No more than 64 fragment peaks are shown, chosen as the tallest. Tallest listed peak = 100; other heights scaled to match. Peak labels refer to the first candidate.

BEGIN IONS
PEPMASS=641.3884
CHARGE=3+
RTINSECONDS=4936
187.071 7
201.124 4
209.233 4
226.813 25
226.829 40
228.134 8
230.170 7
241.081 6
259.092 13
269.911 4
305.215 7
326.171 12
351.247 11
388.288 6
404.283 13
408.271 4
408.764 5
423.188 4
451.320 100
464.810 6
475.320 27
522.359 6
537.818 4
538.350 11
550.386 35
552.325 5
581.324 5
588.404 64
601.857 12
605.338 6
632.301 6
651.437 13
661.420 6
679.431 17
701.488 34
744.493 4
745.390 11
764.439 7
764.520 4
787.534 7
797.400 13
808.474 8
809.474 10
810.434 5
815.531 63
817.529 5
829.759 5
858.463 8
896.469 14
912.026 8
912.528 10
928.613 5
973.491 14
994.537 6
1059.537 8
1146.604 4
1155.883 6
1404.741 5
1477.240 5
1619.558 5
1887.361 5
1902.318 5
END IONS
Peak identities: 451.320 is y1, 550.386 is y2, 679.431 is y3, 808.474 is y4, 994.537 is y6, 404.283 is b1, 475.320 is b2, 588.404 is b3, 701.488 is b4, 815.531 is b5, 928.613 is b6, 661.420 is y3-H2O, 787.534 is a5, 187.071 is internal GE, 228.134 is internal LN, 241.081 is internal EE-H2O, 259.092 is internal EE, 305.215 is intact tag
Candidate peptides:
#1 (tmtpro)-VALLNIGEEEVK(tmtpro) [very high, 99%]
Mods: a TMTpro tag on the N-terminus and a TMTpro tag on K12 | Backbone bonds with an ion: 10 of 11 | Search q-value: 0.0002 | Neutral mass: 1921.143 Da

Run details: Peptides were produced with trypsin as the protease. The instrument in this experiment was Orbitrap Fusion Lumos.